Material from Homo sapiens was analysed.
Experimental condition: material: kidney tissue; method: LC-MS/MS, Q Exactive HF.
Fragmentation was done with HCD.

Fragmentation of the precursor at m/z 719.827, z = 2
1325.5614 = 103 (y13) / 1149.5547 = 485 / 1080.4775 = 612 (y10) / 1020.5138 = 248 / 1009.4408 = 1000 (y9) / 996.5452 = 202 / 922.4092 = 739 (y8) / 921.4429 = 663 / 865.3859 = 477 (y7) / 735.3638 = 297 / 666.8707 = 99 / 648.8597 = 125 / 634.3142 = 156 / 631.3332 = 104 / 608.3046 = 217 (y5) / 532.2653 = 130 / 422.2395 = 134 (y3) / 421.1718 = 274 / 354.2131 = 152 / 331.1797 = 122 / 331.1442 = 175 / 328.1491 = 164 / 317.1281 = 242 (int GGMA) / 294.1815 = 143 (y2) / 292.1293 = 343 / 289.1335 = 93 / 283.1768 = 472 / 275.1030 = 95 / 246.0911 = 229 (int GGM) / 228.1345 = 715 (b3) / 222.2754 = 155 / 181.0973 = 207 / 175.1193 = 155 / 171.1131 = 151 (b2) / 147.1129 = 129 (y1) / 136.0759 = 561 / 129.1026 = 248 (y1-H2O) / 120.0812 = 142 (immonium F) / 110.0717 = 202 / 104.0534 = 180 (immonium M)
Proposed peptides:
- LGGMASGPC(cam)GEQFK | confident
Share of listed intensity explained: 49%
Backbone bonds with an ion: 11 of 13
Protein: Mitochondrial intermembrane space import and assembly protein 40 (CHCHD4, Q8N4Q1)
Protein's organism: Homo sapiens
Measured neutral mass: 1437.639 Da
Order taken from the database: P8-C9, G10-E11